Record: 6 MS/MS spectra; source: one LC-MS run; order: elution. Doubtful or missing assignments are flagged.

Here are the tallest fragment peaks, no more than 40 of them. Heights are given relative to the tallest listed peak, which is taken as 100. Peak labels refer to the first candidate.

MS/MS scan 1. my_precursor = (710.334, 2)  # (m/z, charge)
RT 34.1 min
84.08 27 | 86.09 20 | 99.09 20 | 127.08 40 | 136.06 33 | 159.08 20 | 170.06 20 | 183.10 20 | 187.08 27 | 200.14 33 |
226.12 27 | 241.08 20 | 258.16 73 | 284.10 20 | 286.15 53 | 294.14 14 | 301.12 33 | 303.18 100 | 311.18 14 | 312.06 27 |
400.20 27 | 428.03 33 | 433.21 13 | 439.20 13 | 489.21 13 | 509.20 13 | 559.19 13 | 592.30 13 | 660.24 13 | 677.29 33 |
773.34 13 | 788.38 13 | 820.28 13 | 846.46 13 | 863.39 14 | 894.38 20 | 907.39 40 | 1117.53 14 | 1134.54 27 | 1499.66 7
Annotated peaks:
- y2, 303.18
- y6, 677.29
- y8, 907.39
- y10, 1134.54
- b2, 286.15
- b3, 400.20
- y6-17, 660.24
- a2, 258.16
- imm L/I, 86.09
Assignment: VWNITEGSDDQR
ID confidence: 0.45
Other candidates: VWNLTEGSDDQR (confidence 0.45)

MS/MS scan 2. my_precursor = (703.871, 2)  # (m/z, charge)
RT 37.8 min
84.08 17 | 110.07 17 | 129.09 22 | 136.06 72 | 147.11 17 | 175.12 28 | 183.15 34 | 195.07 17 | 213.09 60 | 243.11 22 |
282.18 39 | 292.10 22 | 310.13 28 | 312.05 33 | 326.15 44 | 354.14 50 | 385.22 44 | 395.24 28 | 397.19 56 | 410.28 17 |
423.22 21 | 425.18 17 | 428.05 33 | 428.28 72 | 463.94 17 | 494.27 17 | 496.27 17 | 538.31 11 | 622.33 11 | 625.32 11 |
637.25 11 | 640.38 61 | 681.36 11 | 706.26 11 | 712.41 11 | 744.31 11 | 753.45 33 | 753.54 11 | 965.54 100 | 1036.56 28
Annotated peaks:
- y1, 147.11
- y4, 428.28
- y6, 640.38
- y7, 753.45
- y9, 965.54
- y10, 1036.56
- y4-18, 410.28
- b5-17, 354.14
- b6-17, 425.18
- b8-17, 637.25
- AGN internal, 243.11
- PIA internal, 282.18
- PDIP internal, 423.22
- imm K-17, 84.08
Assignment: GAGNAAPDIPDPIAK
ID confidence: 0.90
Modifications: none
Calculated mass: 1405.7201 Da

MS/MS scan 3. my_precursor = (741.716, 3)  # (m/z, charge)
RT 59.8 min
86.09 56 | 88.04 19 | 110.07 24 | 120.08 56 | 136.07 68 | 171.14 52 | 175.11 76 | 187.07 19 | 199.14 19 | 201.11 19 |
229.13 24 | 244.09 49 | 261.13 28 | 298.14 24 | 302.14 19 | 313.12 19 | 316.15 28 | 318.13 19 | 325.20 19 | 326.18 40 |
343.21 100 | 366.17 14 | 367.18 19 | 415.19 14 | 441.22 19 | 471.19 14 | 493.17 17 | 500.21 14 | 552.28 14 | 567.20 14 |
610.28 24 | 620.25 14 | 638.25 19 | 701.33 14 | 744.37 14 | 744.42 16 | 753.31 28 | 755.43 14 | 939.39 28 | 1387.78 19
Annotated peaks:
- y1, 175.11
- y3, 343.21
- y7, 755.43
- b2, 199.14
- y2-17, 229.13
- y3-18, 325.20
- y3-17, 326.18
- b7-18, 552.28
- a2, 171.14
- DAG internal, 244.09
- WDI internal, 415.19
- imm L/I, 86.09
- imm D, 88.04
Assignment: VVADAGGEHWDIAFLAIDPAR
ID confidence: 0.90
Modifications: none
Calculated mass: 2222.1120 Da

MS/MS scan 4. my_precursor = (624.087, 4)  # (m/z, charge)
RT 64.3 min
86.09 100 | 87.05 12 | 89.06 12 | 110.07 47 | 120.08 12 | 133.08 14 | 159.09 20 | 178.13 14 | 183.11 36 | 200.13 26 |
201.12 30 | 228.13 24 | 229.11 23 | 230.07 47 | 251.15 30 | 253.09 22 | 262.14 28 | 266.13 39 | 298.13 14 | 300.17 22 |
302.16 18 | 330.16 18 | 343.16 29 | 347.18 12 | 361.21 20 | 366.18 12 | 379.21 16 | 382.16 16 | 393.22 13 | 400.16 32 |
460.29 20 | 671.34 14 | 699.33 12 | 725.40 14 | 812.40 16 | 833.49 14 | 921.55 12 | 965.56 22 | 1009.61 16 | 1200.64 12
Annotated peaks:
- y2, 262.14
- y3, 361.21
- y4, 460.29
- y6, 725.40
- b2, 229.11
- b3, 343.16
- a1, 86.09
- a2, 201.12
- DHL internal, 366.18
- IHQ internal, 379.21
- FDH internal, 400.16
- imm N, 87.05
Assignment: LDNIIWFDHLSTTVIHQVVDK
ID confidence: 0.90
Modifications: none
Calculated mass: 2492.3064 Da

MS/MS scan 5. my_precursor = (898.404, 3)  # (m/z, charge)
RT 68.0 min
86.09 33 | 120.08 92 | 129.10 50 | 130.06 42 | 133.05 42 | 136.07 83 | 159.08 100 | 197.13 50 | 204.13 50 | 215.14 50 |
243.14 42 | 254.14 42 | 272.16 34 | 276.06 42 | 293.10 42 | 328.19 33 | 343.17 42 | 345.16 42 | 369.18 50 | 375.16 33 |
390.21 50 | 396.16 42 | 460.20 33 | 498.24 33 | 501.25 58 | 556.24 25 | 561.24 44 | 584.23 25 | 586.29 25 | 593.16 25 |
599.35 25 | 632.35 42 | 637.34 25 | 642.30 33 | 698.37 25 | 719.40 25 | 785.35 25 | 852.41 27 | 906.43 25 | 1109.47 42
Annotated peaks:
- y2, 204.13
- y3, 390.21
- y5, 632.35
- y9, 1109.47
- b8, 906.43
- y4-18, 501.25
- b4-18, 460.20
- b5-18, 561.24
- a1, 120.08
- GTL internal, 272.16
- imm L/I, 86.09
- imm C(cam), 133.05
Assignment: FSWGTLDVLETGDYDC(+57.02)DSIEWGK
ID confidence: 0.60

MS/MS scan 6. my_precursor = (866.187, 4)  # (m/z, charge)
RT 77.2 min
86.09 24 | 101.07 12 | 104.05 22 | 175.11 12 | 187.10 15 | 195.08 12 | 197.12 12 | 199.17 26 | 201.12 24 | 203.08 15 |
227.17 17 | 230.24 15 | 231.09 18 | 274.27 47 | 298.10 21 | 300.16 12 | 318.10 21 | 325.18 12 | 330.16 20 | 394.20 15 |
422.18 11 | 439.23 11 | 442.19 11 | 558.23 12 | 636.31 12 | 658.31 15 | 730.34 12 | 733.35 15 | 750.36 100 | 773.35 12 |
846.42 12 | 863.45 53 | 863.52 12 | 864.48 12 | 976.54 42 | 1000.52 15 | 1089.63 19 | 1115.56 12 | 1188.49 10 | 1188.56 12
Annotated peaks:
- y5, 636.31
- y6, 750.36
- y7, 863.45
- y8, 976.54
- y9, 1089.63
- b2, 203.08
- b3, 318.10
- b7, 730.34
- b11, 1188.56
- y6-17, 733.35
- y7-17, 846.42
- LL internal, 227.17
- ADL internal, 300.16
- TEV internal, 330.16
Assignment: MADLLDATHGYQLTEVAEEADVLLLNTC(+57.02)SIR
ID confidence: 0.90
Modifications: carbamidomethylation on C28
Calculated mass: 3460.6854 Da

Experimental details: Digestion protease: trypsin.